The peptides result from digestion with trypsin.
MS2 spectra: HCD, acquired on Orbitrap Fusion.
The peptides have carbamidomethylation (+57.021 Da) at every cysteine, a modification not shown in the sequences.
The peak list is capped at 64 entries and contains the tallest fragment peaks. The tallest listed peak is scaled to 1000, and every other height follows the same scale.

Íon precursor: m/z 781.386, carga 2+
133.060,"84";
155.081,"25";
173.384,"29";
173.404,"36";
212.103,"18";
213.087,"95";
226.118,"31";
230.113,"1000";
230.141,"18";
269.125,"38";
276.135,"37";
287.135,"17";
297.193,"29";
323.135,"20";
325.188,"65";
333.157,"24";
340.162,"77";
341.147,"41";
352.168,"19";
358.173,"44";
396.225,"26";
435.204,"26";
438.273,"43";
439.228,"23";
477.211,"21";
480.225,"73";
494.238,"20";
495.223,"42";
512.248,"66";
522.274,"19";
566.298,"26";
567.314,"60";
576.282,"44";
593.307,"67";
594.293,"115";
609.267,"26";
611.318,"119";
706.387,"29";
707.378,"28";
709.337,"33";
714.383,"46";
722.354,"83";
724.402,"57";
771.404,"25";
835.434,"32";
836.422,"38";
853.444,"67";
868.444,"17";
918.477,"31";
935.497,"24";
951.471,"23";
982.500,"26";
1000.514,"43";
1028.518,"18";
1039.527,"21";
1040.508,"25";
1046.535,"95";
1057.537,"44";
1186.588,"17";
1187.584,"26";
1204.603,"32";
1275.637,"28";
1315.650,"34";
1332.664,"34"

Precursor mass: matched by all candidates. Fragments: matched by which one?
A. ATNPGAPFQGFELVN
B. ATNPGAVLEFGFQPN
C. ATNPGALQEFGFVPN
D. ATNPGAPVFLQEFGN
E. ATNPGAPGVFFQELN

Answer: B

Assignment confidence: 0.99
Interpreted peaks: 230.113 y2 | 611.318 b7 | 594.293 b7-NH3 | 213.087 y2-NH3 | 133.060 y1 | 340.162 y3-H2O | 480.225 int(FGFQ) | 853.444 b9 | 593.307 b7-H2O | 512.248 b6 | 325.188 int(PGAV) | 567.314 int(PGAVLE) | 724.402 b8 | 358.173 y3 | 1057.537 b11 | 438.273 int(PGAVL) | 1000.514 b10 | 495.223 b6-NH3 | 341.147 y3-NH3 | 269.125 b3-H2O | 836.422 b9-NH3 | 276.135 int(FQ) | 1315.650 b13-NH3 | 1332.664 b13 | 709.337 y6 | 835.434 b9-H2O | 1204.603 b12 | 226.118 int(QP) | 706.387 b8-H2O | 1275.637 y12 | 707.378 b8-NH3 | 1187.584 b12-NH3 | 982.500 b10-H2O | 1040.508 b11-NH3 | 155.081 b2-H2O | 333.157 int(GFQ) | 951.471 y8 | 1039.527 b11-H2O | 494.238 b6-H2O | 352.168 int(FGF) | 212.103 y2-H2O | 1186.588 b12-H2O | 287.135 b3